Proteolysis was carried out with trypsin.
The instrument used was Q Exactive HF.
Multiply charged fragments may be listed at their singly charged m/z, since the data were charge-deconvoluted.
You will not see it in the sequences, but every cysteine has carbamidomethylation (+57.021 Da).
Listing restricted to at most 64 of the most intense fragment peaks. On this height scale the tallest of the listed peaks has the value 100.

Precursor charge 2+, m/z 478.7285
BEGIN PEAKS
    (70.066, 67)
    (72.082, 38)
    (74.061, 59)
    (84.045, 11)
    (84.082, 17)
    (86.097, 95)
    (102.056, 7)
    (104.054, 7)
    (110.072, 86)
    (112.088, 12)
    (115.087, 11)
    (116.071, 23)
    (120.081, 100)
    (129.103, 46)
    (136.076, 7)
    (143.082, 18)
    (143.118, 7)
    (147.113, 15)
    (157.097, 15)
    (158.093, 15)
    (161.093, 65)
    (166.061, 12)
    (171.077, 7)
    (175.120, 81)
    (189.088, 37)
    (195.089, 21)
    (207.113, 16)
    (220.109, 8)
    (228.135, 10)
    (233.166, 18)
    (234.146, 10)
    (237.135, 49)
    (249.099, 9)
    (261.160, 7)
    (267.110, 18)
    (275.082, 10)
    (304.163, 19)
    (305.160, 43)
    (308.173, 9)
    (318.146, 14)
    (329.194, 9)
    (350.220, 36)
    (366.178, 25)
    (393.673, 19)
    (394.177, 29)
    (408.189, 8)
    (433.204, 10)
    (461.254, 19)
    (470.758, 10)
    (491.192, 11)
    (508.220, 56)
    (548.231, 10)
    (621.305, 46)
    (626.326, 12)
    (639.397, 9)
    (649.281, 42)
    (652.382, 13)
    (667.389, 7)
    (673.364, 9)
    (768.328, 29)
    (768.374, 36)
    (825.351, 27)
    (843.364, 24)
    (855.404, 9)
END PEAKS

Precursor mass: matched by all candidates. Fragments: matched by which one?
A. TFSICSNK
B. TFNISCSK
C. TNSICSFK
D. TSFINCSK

The peptide is TSFINCSK (D). Ion types: b and y; matched: 5 for A, 4 for B, 2 for C and 8 for D.

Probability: 0.99
Annotated peaks: immonium F 120.081; immonium L/I 86.097; a(2) 161.093; a(1) 74.061; y(4) 508.220; y(1)-H2O 129.103; y(5) 621.305; b(2) 189.088; y(6) 768.374; y(3) 394.177; immonium K-NH3 84.082; y(1) 147.113; b(3)-H2O 318.146; y(4)-NH3 491.192; y(2) 234.146; y(7) 855.404; b(2)-H2O 171.077